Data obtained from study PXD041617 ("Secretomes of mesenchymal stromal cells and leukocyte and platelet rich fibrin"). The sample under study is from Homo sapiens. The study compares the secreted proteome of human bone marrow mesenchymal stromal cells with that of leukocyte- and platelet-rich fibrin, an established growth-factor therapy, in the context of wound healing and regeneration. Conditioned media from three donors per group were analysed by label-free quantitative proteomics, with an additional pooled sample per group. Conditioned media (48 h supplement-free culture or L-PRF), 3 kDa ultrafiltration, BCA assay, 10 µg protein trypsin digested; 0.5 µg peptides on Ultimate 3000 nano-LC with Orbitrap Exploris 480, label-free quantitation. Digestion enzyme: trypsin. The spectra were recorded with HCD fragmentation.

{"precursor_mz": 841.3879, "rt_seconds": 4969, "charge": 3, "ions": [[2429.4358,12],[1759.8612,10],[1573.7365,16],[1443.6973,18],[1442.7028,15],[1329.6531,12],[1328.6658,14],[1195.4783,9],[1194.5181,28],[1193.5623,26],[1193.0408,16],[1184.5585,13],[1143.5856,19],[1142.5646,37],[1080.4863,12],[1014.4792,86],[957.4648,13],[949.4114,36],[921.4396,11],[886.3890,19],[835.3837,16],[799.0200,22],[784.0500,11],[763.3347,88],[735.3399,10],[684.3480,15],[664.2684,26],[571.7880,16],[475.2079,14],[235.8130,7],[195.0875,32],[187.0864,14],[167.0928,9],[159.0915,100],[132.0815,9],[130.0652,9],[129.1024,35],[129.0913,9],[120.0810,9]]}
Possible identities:
* HGT(-h2o)DDGVVWMNWKGSWYSMRK (very weak, 35%)
* HGTD(-h2o)DGVVWMNWKGSWYSMRK (very weak, 25%)
* HGTDD(-h2o)GVVWMNWKGSWYSMRK (very weak, 25%)
Protein match: Fibrinogen beta chain (FGB, P02675); Location: 459-479; Protein's organism: Homo sapiens; Precursor neutral mass: 2521.142 Da
What each peak is (top candidate): imm W at 159.0915; b8 at 763.3347; y8 at 1014.4792; y9 at 1142.5646; b9 at 949.4114; y1-H2O at 129.1024; b2 at 195.0875; b11 at 1194.5181; b7 at 664.2684; y11 13C at 1443.6973; y12 at 1573.7365; p-H2O+++ at 835.3837; y9++ at 571.7880; y20++ at 1193.0408; y5 at 684.3480; y11 at 1442.7028; y10 at 1328.6658; b9++ at 475.2079; y20-NH3++ at 1184.5585; y7 at 957.4648; y14-NH3++ at 921.4396; a8 at 735.3399; a2 at 167.0928